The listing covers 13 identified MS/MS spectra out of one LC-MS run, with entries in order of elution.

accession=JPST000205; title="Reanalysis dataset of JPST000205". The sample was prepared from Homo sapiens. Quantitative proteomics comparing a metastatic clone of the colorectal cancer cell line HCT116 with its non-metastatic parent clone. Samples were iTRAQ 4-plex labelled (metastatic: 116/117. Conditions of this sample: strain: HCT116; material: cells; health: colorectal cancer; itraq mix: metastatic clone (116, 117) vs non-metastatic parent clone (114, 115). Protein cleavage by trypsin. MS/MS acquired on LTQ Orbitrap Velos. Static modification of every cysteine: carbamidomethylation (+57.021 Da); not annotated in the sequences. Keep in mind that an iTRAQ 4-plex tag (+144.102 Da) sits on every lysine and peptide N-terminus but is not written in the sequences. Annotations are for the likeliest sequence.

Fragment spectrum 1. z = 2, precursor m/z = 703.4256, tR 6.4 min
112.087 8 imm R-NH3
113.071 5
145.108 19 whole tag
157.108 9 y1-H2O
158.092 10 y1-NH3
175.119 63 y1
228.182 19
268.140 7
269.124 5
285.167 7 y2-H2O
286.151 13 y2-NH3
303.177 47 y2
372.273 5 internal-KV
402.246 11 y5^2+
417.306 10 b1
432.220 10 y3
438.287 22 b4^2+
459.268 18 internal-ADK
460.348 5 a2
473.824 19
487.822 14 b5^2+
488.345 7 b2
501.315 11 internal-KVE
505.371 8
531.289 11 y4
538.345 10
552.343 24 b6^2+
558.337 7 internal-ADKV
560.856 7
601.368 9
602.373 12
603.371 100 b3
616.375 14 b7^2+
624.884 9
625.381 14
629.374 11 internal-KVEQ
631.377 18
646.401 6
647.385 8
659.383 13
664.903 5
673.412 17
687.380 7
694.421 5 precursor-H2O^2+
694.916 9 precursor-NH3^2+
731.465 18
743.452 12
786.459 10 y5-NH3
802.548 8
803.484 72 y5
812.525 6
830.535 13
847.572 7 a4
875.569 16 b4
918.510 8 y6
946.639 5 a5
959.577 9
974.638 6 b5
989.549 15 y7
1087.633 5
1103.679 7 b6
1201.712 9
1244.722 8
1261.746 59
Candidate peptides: {"KADKVEQR": "99%"}

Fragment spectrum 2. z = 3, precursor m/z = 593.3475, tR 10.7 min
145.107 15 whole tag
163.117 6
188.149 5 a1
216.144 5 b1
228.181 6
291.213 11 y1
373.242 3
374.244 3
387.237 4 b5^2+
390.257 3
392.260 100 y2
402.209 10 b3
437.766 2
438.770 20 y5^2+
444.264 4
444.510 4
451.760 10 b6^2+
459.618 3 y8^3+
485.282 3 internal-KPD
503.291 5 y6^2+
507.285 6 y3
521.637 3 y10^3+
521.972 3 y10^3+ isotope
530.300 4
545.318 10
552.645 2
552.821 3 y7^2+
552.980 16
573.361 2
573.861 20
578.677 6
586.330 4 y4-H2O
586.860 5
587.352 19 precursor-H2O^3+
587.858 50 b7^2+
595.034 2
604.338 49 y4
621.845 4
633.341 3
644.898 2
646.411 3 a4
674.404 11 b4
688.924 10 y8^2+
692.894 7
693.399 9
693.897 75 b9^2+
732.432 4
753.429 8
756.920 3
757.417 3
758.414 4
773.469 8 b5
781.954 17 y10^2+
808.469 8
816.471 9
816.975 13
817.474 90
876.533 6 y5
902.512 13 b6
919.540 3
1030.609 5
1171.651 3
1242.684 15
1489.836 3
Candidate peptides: {"AGEKVEKPDTK": "90%"}

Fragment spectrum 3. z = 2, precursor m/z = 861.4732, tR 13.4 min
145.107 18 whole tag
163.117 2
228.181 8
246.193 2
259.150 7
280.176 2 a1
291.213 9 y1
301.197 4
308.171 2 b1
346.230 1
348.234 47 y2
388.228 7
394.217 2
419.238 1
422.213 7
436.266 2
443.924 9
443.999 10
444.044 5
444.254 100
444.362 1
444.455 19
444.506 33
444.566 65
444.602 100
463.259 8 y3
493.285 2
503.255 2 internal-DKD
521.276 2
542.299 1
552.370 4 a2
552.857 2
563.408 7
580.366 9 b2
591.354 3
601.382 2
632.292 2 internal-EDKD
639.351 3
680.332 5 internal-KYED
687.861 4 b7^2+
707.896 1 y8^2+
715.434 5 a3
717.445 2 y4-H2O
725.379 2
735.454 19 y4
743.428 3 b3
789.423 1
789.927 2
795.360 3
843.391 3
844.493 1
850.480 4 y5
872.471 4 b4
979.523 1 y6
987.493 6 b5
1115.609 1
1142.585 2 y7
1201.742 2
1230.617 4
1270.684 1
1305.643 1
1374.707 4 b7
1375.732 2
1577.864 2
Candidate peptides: {"YKYEDKDGK": "90%"}

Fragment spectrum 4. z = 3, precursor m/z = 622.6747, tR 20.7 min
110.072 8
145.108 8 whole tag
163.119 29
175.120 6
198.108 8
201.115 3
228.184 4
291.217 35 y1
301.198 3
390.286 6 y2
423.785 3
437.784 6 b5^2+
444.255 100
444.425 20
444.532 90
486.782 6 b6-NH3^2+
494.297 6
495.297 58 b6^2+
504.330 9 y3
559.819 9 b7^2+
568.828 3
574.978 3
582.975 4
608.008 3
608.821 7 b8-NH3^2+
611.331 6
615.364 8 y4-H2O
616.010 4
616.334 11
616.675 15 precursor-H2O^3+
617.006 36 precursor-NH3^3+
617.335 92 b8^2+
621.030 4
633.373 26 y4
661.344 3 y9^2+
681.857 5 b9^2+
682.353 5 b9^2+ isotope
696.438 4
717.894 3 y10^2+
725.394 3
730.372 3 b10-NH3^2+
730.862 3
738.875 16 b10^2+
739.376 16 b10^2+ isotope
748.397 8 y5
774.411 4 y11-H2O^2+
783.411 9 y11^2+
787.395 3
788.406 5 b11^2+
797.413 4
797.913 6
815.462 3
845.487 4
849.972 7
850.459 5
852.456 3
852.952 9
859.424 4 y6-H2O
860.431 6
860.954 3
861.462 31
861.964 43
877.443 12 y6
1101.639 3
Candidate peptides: {"RMLGKDEDENVK": "99%"}

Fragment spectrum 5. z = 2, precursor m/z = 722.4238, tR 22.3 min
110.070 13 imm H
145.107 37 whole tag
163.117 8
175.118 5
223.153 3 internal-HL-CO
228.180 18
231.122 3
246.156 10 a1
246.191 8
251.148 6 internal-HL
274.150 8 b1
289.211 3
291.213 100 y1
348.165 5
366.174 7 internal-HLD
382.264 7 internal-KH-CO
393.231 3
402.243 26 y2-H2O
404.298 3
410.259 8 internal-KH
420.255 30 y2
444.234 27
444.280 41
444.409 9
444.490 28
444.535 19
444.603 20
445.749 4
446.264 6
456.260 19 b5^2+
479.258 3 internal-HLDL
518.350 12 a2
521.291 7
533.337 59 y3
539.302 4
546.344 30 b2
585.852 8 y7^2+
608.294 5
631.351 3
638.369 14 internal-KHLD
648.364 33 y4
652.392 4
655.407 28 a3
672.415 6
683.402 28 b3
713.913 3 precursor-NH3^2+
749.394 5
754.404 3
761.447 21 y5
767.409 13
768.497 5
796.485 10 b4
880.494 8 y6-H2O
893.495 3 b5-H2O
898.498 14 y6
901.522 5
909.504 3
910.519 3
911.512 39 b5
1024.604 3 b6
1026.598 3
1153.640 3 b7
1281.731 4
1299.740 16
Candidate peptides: {"EKHLDLEK": "99%"}

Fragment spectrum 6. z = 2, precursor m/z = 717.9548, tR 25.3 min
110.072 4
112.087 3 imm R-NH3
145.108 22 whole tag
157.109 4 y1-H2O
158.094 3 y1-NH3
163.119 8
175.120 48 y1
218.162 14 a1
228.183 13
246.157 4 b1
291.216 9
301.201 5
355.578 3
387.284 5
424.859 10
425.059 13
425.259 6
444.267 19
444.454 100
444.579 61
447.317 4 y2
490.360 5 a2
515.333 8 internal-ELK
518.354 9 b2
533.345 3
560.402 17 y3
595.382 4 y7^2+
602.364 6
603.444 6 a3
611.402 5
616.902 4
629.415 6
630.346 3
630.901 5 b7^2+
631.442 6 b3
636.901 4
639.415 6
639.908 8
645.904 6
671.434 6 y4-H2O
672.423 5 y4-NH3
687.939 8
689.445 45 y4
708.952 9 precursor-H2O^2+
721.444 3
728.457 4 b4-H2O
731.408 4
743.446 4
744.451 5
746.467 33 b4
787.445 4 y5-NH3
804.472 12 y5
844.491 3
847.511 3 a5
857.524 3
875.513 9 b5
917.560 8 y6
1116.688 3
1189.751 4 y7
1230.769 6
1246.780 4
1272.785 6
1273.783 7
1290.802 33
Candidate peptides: {"TKLDELKR": "99%"}

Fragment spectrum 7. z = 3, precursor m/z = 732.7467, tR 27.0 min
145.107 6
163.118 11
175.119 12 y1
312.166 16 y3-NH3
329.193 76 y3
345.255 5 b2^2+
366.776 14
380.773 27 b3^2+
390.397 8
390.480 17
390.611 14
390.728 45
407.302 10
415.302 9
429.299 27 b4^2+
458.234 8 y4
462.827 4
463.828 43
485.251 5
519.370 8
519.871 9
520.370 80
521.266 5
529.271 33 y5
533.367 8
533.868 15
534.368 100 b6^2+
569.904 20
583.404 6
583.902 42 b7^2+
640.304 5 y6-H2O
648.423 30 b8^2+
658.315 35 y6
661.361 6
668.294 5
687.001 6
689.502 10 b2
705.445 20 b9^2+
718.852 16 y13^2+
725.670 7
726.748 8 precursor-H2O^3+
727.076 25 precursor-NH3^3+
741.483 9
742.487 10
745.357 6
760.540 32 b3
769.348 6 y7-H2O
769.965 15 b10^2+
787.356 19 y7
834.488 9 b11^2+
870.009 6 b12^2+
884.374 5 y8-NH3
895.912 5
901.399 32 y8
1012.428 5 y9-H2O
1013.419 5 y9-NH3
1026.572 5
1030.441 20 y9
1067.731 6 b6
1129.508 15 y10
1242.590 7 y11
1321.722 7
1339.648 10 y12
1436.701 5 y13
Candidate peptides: {"KKAPPLVENEEAEPGR": "99%"}

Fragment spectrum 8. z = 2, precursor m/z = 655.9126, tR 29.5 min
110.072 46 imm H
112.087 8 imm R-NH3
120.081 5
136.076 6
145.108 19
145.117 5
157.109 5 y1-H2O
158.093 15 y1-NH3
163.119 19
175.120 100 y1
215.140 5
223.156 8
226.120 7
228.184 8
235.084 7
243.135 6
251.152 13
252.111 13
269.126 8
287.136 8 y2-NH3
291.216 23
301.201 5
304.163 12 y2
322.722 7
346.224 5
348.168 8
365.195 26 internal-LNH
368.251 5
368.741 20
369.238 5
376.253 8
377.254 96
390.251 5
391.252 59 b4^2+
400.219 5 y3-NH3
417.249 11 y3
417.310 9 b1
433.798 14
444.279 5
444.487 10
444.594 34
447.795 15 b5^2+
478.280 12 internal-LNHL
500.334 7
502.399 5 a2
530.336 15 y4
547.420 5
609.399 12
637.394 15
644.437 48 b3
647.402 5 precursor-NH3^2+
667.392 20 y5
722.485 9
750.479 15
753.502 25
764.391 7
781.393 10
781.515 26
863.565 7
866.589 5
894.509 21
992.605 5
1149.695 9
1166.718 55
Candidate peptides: {"KLNHLLER": "99%"}

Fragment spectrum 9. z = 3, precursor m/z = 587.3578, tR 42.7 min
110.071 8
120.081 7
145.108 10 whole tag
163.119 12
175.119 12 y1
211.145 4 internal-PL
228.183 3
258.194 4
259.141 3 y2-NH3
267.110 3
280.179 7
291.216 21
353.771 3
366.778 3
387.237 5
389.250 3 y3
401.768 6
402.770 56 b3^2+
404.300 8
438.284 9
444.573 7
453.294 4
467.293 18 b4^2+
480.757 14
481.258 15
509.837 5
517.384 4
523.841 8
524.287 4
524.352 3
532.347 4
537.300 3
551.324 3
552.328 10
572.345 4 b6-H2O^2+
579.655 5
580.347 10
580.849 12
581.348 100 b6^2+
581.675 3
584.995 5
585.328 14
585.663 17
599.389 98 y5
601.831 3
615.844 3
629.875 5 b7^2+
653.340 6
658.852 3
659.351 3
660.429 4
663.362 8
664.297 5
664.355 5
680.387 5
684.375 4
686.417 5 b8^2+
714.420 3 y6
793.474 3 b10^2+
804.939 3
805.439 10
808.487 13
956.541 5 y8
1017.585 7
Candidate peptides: {"KKDELDPLLTR": "99%"}

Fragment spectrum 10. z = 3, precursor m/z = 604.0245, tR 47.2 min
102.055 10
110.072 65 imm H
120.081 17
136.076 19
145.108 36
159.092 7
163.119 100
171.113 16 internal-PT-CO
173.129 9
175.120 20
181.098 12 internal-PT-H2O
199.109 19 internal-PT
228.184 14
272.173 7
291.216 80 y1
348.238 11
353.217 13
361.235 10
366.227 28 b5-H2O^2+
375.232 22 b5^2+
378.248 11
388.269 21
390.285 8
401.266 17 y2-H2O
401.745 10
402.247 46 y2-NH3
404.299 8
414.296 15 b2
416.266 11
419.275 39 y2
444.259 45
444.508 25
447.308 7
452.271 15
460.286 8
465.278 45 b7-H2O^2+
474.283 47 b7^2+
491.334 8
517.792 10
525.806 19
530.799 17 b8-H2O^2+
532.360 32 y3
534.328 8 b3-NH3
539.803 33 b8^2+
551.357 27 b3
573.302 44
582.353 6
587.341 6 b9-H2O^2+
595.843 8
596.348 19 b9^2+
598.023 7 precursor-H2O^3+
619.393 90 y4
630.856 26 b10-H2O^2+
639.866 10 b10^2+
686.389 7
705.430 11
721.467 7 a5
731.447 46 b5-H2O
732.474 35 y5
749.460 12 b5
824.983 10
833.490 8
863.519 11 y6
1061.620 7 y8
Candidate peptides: {"LRHPTPTMLSIQK": "99%"}

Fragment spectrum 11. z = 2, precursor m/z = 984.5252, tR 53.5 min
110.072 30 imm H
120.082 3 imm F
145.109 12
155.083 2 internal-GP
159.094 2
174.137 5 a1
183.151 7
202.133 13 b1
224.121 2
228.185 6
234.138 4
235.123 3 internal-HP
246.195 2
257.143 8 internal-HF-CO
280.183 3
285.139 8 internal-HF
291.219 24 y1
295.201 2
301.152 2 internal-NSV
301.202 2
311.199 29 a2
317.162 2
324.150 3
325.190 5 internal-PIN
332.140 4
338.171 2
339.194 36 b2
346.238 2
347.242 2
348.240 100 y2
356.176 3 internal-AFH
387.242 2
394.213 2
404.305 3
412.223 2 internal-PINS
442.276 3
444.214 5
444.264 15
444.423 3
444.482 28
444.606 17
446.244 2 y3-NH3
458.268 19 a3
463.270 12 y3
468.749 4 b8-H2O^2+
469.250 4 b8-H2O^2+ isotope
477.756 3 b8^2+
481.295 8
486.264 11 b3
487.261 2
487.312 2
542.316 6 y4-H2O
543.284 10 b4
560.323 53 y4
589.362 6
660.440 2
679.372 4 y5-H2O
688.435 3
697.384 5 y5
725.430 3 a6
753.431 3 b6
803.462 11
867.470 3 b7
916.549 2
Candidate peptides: {"GHFGPINSVAFHPDGK": "99%"}

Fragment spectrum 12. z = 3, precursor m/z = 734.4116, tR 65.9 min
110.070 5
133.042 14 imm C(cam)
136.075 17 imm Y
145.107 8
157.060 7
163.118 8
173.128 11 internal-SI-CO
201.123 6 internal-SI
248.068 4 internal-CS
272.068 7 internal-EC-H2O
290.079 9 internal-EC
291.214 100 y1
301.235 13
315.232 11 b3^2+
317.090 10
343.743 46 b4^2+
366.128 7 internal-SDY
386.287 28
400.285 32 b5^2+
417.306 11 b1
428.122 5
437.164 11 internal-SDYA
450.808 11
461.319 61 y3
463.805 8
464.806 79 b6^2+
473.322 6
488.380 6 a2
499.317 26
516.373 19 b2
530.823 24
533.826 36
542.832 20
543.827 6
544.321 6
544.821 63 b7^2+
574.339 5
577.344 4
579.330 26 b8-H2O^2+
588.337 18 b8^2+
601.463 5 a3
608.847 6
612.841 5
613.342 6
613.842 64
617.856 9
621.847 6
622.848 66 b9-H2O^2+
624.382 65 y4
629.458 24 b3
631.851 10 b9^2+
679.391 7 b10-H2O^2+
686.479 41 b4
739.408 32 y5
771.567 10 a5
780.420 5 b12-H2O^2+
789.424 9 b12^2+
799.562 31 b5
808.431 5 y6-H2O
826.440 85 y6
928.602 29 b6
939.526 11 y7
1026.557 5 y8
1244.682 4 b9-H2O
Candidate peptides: {"KVIGIECSSISDYAVK": "99%"}

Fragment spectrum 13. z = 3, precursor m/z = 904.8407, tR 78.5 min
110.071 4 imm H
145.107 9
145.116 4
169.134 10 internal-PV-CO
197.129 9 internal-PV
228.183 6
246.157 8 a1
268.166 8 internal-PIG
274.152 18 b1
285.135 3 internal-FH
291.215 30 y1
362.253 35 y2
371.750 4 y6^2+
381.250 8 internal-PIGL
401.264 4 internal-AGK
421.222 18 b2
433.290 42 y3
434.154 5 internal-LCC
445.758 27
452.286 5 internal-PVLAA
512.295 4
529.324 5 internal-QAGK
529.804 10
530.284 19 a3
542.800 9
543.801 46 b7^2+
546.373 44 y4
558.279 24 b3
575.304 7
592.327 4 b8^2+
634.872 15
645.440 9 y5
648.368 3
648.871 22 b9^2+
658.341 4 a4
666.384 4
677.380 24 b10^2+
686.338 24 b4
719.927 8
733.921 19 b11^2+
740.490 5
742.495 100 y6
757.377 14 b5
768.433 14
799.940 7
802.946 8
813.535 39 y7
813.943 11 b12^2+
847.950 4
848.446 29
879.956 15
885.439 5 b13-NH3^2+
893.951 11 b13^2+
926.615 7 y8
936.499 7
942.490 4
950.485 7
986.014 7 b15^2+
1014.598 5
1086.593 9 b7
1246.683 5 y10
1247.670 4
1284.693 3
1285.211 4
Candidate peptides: {"EFHQAGKPIGLCCIAPVLAAK": "99%"}